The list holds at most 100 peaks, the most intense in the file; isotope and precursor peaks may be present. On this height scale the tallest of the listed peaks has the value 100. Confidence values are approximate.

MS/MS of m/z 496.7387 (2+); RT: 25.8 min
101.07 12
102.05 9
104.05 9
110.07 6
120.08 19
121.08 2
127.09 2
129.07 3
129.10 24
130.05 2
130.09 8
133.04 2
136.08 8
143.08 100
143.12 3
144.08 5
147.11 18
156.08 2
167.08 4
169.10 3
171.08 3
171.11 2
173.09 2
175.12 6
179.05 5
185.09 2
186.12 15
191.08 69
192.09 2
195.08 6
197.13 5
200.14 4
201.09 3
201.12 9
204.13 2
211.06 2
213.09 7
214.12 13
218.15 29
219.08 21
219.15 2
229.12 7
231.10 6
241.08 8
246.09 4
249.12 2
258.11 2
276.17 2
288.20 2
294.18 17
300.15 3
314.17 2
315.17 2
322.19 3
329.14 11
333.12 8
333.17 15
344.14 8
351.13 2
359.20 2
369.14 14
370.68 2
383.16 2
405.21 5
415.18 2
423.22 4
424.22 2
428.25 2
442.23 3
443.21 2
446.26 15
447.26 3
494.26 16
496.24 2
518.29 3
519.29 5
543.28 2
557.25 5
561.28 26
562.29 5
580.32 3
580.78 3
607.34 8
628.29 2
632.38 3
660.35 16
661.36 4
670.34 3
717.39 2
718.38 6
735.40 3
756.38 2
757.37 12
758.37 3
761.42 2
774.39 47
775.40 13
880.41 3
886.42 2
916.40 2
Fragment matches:
y1 147.11
y2 218.15
y3 333.17
y4 446.26
y5 561.28
y6 660.35
y7 774.39
b2 219.08
b3 333.12
y1-H2O 129.10
y1-NH3 130.09
y2-H2O 200.14
y2-NH3 201.12
y3-H2O 315.17
y4-H2O 428.25
y5-H2O 543.28
y7-H2O 756.38
y7-NH3 757.37
a2 191.08
int(LDA) 300.15
int(NVD) 329.14
int(DLD) 344.14
int(DLDA) 415.18
int(NVDL) 442.23
int(VDLD) 443.21
imm. M 104.05
a2 M+1 192.09
y2 M+1 219.15
y4 M+1 447.26
y5 M+1 562.29
y6 M+1 661.36
y7-NH3 M+1 758.37
y7 M+1 775.40
Interpretation: SMNVDLDAK (very strong)
Matched intensity: 49% | Protein: Endoplasmin-like (LOC116304863, A0A6P8IX34) | Observed mass: 991.463 Da | Termini: one end was not made by the enzyme

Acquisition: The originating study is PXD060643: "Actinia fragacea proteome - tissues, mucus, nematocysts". The sample under study is from Actinia fragacea. Recorded for this sample: extract: SDT buffer protein extract, trypsin digest. Digestion: trypsin. Acquired on Q Exactive HF with HCD.